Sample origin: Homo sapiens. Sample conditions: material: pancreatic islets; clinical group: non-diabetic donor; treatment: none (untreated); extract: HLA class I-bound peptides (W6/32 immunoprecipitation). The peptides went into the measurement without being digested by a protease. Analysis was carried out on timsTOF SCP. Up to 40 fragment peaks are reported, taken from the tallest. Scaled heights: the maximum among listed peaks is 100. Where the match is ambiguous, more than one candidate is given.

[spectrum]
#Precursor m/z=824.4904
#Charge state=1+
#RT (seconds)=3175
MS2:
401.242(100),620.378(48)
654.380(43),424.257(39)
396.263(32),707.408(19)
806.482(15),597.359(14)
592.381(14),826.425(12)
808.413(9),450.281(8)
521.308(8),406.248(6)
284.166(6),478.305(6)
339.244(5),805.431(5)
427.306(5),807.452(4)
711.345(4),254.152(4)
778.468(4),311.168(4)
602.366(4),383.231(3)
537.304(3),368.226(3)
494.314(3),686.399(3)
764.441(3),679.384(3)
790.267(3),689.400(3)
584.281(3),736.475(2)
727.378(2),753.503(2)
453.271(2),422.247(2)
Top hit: GLGPVPVSV
Probability: 99%
Modified residues: none | Theoretical neutral mass: 823.4804 Da | Cleavages seen: 6 of 8 | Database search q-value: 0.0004 | Protein: Plexin-A2 (PLXNA2, O75051) | Residues: 1014-1022 | Protein's organism: Homo sapiens | Neutral mass: 823.483 Da | Residues whose order the peaks leave open: G1-L2, P4-V5
Labelled peaks: 254.15 = internal-GPV | 383.23 = y4-H2O | 396.26 = a5 | 401.24 = y4 | 406.25 = b5-H2O | 424.26 = b5 | 521.31 = b6 | 592.38 = a7 | 597.36 = y6 | 602.37 = b7-H2O | 620.38 = b7 | 654.38 = y7 | 689.40 = b8-H2O | 707.41 = b8 | 806.48 = precursor-H2O | 807.45 = precursor-NH3